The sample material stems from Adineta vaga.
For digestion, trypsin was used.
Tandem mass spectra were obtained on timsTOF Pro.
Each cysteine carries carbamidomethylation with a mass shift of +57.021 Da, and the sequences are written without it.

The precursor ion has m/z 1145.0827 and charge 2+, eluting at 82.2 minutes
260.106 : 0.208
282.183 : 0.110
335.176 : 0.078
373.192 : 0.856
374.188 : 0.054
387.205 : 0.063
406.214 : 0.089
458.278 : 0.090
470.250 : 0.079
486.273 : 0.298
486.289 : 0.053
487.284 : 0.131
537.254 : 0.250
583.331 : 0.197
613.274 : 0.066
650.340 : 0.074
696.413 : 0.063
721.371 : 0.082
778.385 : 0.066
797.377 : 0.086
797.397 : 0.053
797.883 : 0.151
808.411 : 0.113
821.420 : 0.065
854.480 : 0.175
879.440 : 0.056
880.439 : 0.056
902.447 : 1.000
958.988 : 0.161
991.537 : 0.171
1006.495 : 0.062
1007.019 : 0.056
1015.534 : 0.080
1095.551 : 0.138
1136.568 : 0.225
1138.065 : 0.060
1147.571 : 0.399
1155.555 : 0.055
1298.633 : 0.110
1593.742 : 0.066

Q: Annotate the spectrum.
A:
m/z 335.176: y(3) +GMK
m/z 406.214: y(4) +A
m/z 537.254: y(5) +M
m/z 650.340: y(6) +I
m/z 721.371: y(7) +A
m/z 808.411: y(8) +S
m/z 879.440: y(9) +A
m/z 1298.633: y(13)
m/z 1593.742: y(16) +SAH
m/z 797.377: y(16)^2
m/z 902.447: y(18)^2 +PI
m/z 958.988: y(19)^2 +I
m/z 1015.534: y(20)^2 +L
m/z 1095.551: y(21)^2 +C
m/z 260.106: b(2) +VC
m/z 373.192: b(3) +L
m/z 486.273: b(4) +I
m/z 583.331: b(5) +P
m/z 696.413: b(6) +I
m/z 854.480: b(8) +SA
m/z 991.537: b(9) +H
m/z 1006.495: b(20)^2
m/z 1007.019: y(20)-17^2
m/z 458.278: a(4)
m/z 1136.568: prec-17^2
m/z 387.205: CLI internal
m/z 797.883: y(16)^2 13C
m/z 880.439: y(9) 13C

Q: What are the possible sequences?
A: VCLIPISAHGTNFASAIMAGMK
Estimated confidence: confident, 99%
Also possible: -

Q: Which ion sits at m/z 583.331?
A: The signal at m/z 583.331 corresponds to b(5), namely the first 5 residues (VCLIP), charge 1+.